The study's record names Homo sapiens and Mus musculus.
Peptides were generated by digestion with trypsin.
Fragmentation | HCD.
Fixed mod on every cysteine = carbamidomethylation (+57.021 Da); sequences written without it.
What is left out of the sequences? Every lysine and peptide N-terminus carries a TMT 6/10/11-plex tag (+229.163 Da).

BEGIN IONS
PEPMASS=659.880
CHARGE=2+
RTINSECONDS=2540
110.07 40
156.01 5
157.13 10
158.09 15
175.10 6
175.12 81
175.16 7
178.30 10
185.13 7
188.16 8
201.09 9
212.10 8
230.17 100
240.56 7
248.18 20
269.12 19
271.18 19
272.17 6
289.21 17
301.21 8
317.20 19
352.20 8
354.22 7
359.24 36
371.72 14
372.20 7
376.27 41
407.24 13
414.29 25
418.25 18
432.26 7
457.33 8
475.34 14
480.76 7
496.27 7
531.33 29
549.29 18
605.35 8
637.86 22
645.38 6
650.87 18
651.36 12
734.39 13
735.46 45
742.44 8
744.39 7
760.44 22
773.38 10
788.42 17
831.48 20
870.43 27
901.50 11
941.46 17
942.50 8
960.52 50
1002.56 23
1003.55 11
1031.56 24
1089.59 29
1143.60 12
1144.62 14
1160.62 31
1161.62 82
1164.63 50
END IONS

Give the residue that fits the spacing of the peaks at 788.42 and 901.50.
Delta = 113.08; match: leucine or isoleucine (L/I) (residue mass 113.08).

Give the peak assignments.
y1 at 175.12, y3 at 359.24, y7 at 788.42, y8 at 901.50, y9 at 1002.56, b1 at 317.20, b2 at 418.25, b3 at 531.33, b5 at 760.44, b6 at 831.48, b7 at 960.52, b8 at 1031.56, y1-NH3 at 158.09, y2-NH3 at 271.18, b7-H2O at 942.50, a1 at 289.21, precursor-H2O^2+ at 650.87, precursor-NH3^2+ at 651.36, whole tag at 230.17

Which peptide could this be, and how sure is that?
STIQTAEALR, probability 0.99

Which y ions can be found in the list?
y1, y3, y7, y8 and y9.

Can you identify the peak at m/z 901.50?
Ion: y8. m/z: 901.50. Corresponds to the last 8 residues (IQTAEALR), charge 1+.

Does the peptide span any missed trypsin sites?
No site was missed.